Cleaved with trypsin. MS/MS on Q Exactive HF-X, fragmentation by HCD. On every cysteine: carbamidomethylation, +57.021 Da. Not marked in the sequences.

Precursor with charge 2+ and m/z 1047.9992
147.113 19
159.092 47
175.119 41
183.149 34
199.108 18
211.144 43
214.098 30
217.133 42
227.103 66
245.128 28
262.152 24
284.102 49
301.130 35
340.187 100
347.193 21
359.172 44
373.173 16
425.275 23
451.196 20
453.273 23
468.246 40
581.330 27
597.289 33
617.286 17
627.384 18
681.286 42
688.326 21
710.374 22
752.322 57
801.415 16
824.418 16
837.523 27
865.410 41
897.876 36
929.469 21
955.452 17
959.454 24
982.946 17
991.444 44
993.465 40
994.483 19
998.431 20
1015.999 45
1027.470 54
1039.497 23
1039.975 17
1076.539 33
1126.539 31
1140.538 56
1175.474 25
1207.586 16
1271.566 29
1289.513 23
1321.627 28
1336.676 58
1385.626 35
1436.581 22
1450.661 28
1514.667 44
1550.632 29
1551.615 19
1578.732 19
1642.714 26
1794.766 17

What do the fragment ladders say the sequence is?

The neutral mass of the precursor (m/z 1047.9992, 2+) is 2093.984 Da.

From a start of water plus a proton (19.018), the y ions read from the C-terminal end:
y1 175.119: +156.101 = R
y3 451.196: +276.077 = a gap, perhaps E + M(+15.99)
y5 681.286: +230.090 = a gap, perhaps E + T, or M + V
y6 752.322: +71.036 = A
y7 865.410: +113.088 = L/I
y8 993.465: +128.055 = Q
y9 1140.538: +147.073 = F
y10 1271.566: +131.028 = M
y11 1385.626: +114.060 = N
y12 1514.667: +129.041 = E
y13 1642.714: +128.047 = Q
MH+ minus the last y ion: 452.28 = unidentified residues

b series read N-terminus first; origin at a proton (1.007):
b2 211.144: +210.137 = a gap, perhaps L/I + P
b3 340.187: +129.043 = E
b4 453.273: +113.086 = L/I
b5 581.330: +128.057 = Q
b6 710.374: +129.044 = E
b7 824.418: +114.044 = N
b8 955.452: +131.034 = M

These steps get as far as (210.137 Da)ELQENMFQLA(230.090 Da)(276.077 Da)R, leaving the gaps open. L is written for L/I.

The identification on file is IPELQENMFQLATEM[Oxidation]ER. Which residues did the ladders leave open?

210.137 = IP (calculated 210.137)
230.090 = TE (calculated 230.090)
276.077 = M[Oxidation]E (calculated 276.078)
Total: 2093.976 Da calculated, 2093.984 Da from the precursor.

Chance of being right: 99%
Annotated peaks:
175.119: y1
451.196: y3
681.286: y5
752.322: y6
865.410: y7
993.465: y8
1140.538: y9
1271.566: y10
1385.626: y11
1514.667: y12
1642.714: y13
991.444: y16++
211.144: b2
340.187: b3
453.273: b4
581.330: b5
710.374: b6
824.418: b7
955.452: b8
617.286: y5-CH4SO
688.326: y6-CH4SO
801.415: y7-CH4SO
929.469: y8-CH4SO
1076.539: y9-CH4SO
1207.586: y10-CH4SO
1321.627: y11-CH4SO
1450.661: y12-CH4SO
1578.732: y13-CH4SO
959.454: y16-CH4SO++
982.946: y16-NH3++
183.149: a2
425.275: a4
1015.999: precursor-CH4SO++
1039.497: precursor-NH3++
468.246: int. PELQ
597.289: int. PELQE